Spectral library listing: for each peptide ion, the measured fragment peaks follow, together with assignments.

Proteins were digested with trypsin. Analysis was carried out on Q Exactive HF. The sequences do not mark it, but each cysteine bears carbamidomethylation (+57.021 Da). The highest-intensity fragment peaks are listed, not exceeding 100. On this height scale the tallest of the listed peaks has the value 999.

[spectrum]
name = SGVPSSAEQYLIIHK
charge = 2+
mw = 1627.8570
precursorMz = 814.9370
#;ProductMz;norm. int.;Annotation
1;120.081;140;
2;129.102;307;y1-H2O
3;130.065;66;
4;130.087;120;y1-NH3
5;136.076;174;imm Y
6;137.410;63;
7;143.118;111;
8;145.062;86;b2
9;147.113;274;y1
10;156.077;76;
11;157.098;234;GV internal
12;159.092;185;
13;167.082;108;PS-H2O internal
14;175.121;125;
15;185.092;413;PS internal
16;199.109;158;
17;204.530;74;
18;239.094;75;
19;244.130;213;b3
20;251.152;124;IH internal
21;254.114;224;PSS-H2O internal
22;266.162;286;y2-H2O
23;272.123;173;PSS internal
24;284.172;762;y2
25;325.152;182;
26;343.161;142;PSSA internal
27;355.071;203;
28;369.191;87;
29;397.254;319;y3
30;472.207;177;PSSAE internal
31;510.341;242;y4
32;600.264;142;PSSAEQ internal
33;620.323;106;
34;623.427;150;y5
35;644.858;115;y11++
36;684.368;148;y12-H2O++
37;693.376;999;y12++
38;727.866;71;
39;731.332;111;
40;759.381;108;
41;763.330;150;
42;769.594;75;
43;786.488;314;y6
44;797.379;65;
45;806.398;125;
46;807.380;98;
47;807.885;107;
48;858.398;80;
49;876.415;247;
50;897.520;122;y7-NH3
51;914.553;257;y7
52;989.502;305;
53;1043.586;209;y8
54;1055.531;102;
55;1102.580;199;
56;1114.618;287;y9
57;1201.646;413;y10
58;1202.667;259;
59;1239.622;105;
60;1240.637;141;
61;1288.690;382;y11
62;1385.740;685;y12
P(correct): 99%

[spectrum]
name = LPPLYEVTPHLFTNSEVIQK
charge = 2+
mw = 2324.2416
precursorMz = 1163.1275
#;ProductMz;norm. int.;Annotation
1;126.055;92;
2;129.102;59;y1-H2O
3;147.113;95;y1
4;183.149;617;a2
5;211.144;540;b2
6;239.152;44;
7;240.135;57;
8;242.151;81;IQ internal
9;257.161;138;y2-H2O
10;258.144;205;y2-NH3
11;275.172;245;y2
12;280.202;41;a3
13;308.197;418;b3
14;374.207;54;PLY internal
15;388.255;272;y3
16;393.287;121;a4
17;421.281;206;b4
18;443.266;59;
19;471.259;195;PPLY internal
20;487.325;98;y4
21;503.253;65;PLYE internal
22;556.349;100;a5
23;584.347;152;b5
24;600.301;258;PPLYE internal
25;602.320;77;PLYEV internal
26;671.380;47;
27;685.387;73;y6-H2O
28;699.373;245;PPLYEV internal
29;703.388;85;
30;706.881;61;y12++
31;713.388;213;b6
32;755.405;46;
33;782.410;92;
34;784.463;80;a7
35;800.419;179;y7-NH3
36;812.458;248;b7
37;817.442;71;y7
38;849.433;45;
39;854.426;106;
40;862.431;42;
41;863.425;228;
42;885.509;75;
43;895.492;173;b8-H2O
44;898.969;44;
45;904.465;49;
46;910.957;50;b16-H2O++
47;912.958;251;
48;913.483;371;
49;914.518;86;
50;918.489;128;y8
51;919.971;76;b16++
52;926.436;94;
53;956.013;53;
54;960.997;56;b17-NH3++
55;969.502;180;b17++
56;1025.507;165;
57;1026.528;61;
58;1033.534;86;
59;1050.564;60;
60;1058.069;71;y18++
61;1058.549;151;
62;1065.556;232;y9
63;1097.586;95;y19-H2O++
64;1106.593;779;y19++
65;1107.568;301;
66;1126.558;71;
67;1138.589;135;
68;1147.619;119;b10
69;1154.124;50;p-H2O++
70;1178.643;126;y10
71;1239.641;63;
72;1260.696;88;b11
73;1266.654;108;
74;1298.677;56;y11-NH3
75;1315.686;145;y11
76;1394.751;72;y12-H2O
77;1395.744;111;y12-NH3
78;1396.772;47;
79;1412.757;999;y12
80;1496.792;51;y13-NH3
81;1509.820;46;
82;1513.805;304;y13
83;1518.753;42;
84;1595.860;44;y14-NH3
85;1612.870;203;y14
86;1613.845;144;
87;1630.797;58;
88;1725.856;45;
89;1727.869;84;
90;1741.921;212;y15
91;1824.967;42;
92;1838.923;62;b16
93;1839.943;90;
94;1904.985;150;y16
95;1937.991;135;b17
96;1969.022;59;
97;2051.084;102;b18
98;2052.040;71;
99;2099.093;41;
100;2115.116;390;y18
P(correct): 99%

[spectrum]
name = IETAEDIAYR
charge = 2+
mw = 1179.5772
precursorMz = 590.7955
#;ProductMz;norm. int.;Annotation
1;120.081;132;
2;129.066;114;
3;129.102;362;
4;129.215;80;
5;130.086;107;
6;136.076;352;imm Y
7;145.098;114;TA-CO internal
8;147.113;197;
9;157.133;78;
10;158.092;122;y1-NH3
11;173.092;186;TA internal
12;175.119;232;y1
13;180.648;70;
14;187.295;79;
15;197.128;105;
16;202.083;139;
17;210.088;132;
18;215.138;861;a2
19;216.145;88;
20;228.099;129;
21;243.133;509;b2
22;295.601;88;
23;344.182;126;b3
24;391.469;91;
25;397.205;103;b4-H2O
26;423.236;92;
27;461.151;87;
28;494.271;192;
29;522.304;324;y4
30;593.347;126;
31;637.334;231;y5
32;650.328;83;
33;722.397;117;
34;766.375;339;y6
35;837.410;481;y7
36;938.457;999;y8
37;952.433;136;
38;1049.483;122;y9-H2O
39;1067.506;243;y9
40;1068.484;132;
P(correct): 99%

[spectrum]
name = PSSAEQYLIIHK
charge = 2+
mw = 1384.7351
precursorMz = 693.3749
#;ProductMz;norm. int.;Annotation
1;120.081;84;
2;129.102;258;y1-H2O
3;130.086;113;y1-NH3
4;131.082;65;SA-CO internal
5;136.076;146;imm Y
6;139.087;52;
7;147.113;209;y1
8;156.077;179;
9;157.097;707;a2
10;159.076;116;SA internal
11;166.061;57;
12;167.081;219;b2-H2O
13;175.120;80;
14;185.092;562;b2
15;201.088;76;AE internal
16;223.156;46;IH-CO internal
17;228.098;85;
18;234.124;48;
19;240.098;46;EQ-H2O internal
20;246.158;80;
21;248.152;55;
22;251.150;228;IH internal
23;254.114;445;b3-H2O
24;258.109;52;EQ internal
25;266.161;484;y2-H2O
26;270.111;51;SAE-H2O internal
27;272.124;252;b3
28;277.156;55;YL internal
29;284.172;999;y2
30;288.120;81;SAE internal
31;292.130;44;QY internal
32;297.156;42;
33;315.167;86;a4
34;325.151;194;b4-H2O
35;343.162;172;b4
36;364.234;53;IIH internal
37;379.248;67;y3-H2O
38;386.215;70;
39;390.241;49;YLI internal
40;397.256;482;y3
41;403.163;54;
42;405.214;81;QYL internal
43;416.180;55;SAEQ internal
44;436.182;43;
45;444.211;73;a5
46;454.196;75;b5-H2O
47;472.203;213;b5
48;489.231;78;
49;510.340;287;y4
50;516.250;43;
51;518.297;52;QYLI internal
52;534.254;65;EQYL internal
53;579.237;46;
54;582.258;45;b6-H2O
55;600.266;171;b6
56;605.296;49;
57;623.425;273;y5
58;629.329;66;
59;644.847;47;y11++
60;647.340;64;
61;666.277;72;
62;667.314;43;
63;671.962;50;
64;677.630;57;
65;677.960;61;
66;678.299;82;
67;684.873;57;
68;718.367;73;
69;735.336;62;a7
70;745.321;65;b7-H2O
71;763.327;215;b7
72;768.456;52;
73;779.362;86;
74;786.487;319;y6
75;787.512;131;
76;805.407;107;
77;833.922;59;
78;840.388;45;
79;848.416;107;a8
80;858.406;55;b8-H2O
81;859.395;69;
82;874.437;49;
83;876.412;318;b8
84;892.438;80;
85;896.535;74;
86;897.518;170;y7-NH3
87;914.548;270;y7
88;961.497;48;a9
89;971.486;45;b9-H2O
90;989.495;265;b9
91;1025.583;65;y8-H2O
92;1043.591;310;y8
93;1055.551;48;
94;1102.577;81;b10
95;1114.626;225;y9
96;1142.588;71;
97;1183.658;66;y10-H2O
98;1201.660;430;y10
99;1270.688;92;y11-H2O
100;1288.691;619;y11
P(correct): 99%